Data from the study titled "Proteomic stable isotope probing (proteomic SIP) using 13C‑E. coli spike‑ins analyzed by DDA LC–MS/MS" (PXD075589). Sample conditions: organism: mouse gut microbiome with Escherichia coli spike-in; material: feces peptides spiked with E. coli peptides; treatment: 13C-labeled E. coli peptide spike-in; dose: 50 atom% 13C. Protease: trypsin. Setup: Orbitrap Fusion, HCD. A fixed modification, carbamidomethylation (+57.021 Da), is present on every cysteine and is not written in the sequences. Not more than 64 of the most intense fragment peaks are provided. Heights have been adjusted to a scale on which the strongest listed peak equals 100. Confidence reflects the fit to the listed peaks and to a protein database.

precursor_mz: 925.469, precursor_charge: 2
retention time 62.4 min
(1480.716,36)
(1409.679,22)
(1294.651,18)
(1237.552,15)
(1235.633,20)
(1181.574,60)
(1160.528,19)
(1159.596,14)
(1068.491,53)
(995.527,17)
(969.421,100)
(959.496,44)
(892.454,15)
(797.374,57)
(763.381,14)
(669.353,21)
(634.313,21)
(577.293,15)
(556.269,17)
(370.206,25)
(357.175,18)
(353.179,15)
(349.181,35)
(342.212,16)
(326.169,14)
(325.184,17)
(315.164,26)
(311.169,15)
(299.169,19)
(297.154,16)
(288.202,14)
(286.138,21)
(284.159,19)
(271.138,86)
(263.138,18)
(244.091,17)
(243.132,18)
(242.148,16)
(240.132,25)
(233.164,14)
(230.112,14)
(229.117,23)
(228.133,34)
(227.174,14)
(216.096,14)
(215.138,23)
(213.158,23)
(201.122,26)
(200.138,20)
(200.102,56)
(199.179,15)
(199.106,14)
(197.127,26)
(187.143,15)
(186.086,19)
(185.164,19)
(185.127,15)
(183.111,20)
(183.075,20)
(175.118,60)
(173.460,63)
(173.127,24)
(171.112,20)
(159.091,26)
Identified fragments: 175.118 -> y(1) +R, 349.181 -> y(3) +SS, 577.293 -> y(5) +ID, 634.313 -> y(6) +G, 797.374 -> y(7) +Y, 969.421 -> y(9) +GD, 1068.491 -> y(10) +V, 1181.574 -> y(11) +L, 1294.651 -> y(12) +I, 1409.679 -> y(13) +D, 1480.716 -> y(14) +A, 200.102 -> b(2) +AQ, 271.138 -> b(3) +A, 370.206 -> b(4) +V, 556.269 -> b(6) +AD, 669.353 -> b(7) +I, 183.075 -> b(2)-NH3, 353.179 -> b(4)-NH3, 342.212 -> a(4), 171.112 -> int(AV), 185.164 -> int(LV-CO), 199.179 -> int(IL-CO), 201.122 -> int(DI-CO), 213.158 -> int(LV), 227.174 -> int(IL), 229.117 -> int(DI), 242.148 -> int(AVA), 286.138 -> int(VAD), 299.169 -> int(QAV), 357.175 -> int(AVAD)
ID: AQAVADILVGDYGIDSSR (prob. 0.99)
Elemental formula: C79H128N22O29
Backbone bonds with an ion: 13 of 17
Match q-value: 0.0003
Observed mass: 1848.923 Da